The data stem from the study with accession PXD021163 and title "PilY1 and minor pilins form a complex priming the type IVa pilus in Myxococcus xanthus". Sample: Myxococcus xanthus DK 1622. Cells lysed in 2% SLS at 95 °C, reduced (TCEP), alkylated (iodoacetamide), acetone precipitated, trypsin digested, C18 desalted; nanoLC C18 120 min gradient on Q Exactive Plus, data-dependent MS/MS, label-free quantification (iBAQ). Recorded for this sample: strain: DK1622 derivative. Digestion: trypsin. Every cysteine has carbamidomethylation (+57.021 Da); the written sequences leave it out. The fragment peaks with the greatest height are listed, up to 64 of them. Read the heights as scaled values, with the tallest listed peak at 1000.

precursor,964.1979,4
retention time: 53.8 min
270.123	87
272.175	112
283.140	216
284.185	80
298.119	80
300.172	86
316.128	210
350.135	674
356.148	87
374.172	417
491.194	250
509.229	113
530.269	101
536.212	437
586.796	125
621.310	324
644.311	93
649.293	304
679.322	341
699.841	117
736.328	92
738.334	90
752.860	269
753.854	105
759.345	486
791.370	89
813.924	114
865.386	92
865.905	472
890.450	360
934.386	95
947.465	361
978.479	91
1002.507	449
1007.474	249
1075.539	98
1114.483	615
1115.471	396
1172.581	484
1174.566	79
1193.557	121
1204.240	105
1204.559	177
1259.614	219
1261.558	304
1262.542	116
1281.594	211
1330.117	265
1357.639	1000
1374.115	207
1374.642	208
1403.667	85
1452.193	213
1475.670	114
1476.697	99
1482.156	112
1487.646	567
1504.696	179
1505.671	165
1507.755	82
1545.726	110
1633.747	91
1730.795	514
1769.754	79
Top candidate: GYEWLSESPPPTHNFVGPQPEFPEEPHFYVDPK
Assignment confidence: fairly high
Mods: none
Molecular formula: C182H245N41O53
Monoisotopic mass: 3852.7736 Da
Backbone bonds with an ion: 10 of 32
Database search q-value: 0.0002
Source protein: Cytochrome c oxidase subunit 1 (ctaD, Q1CZF1)
Protein positions: 516-548
Organism: Myxococcus xanthus
Observed mass: 3852.762 Da
Order not shown by the fragments: G1-E3, S8-Q19, P23-E25, P26-K33
Peak assignments:
| m/z | ion |
|---|---|
| 283.140 | int(GPQ) |
| 350.135 | b3 |
| 374.172 | int(PEF) |
| 530.269 | int(PPPTH) |
| 536.212 | b4 |
| 644.311 | int(PPPTHN) |
| 649.293 | b5 |
| 679.322 | y11++ |
| 736.328 | b6 |
| 752.860 | y12++ |
| 759.345 | int(PHFYVD) |
| 865.386 | b7 |
| 865.905 | y14++ |
| 934.386 | b8-H2O |
| 1002.507 | y8 |
| 1357.639 | y11 |
| 1504.696 | y12 |
| 1633.747 | y13 |
| 1730.795 | y14 |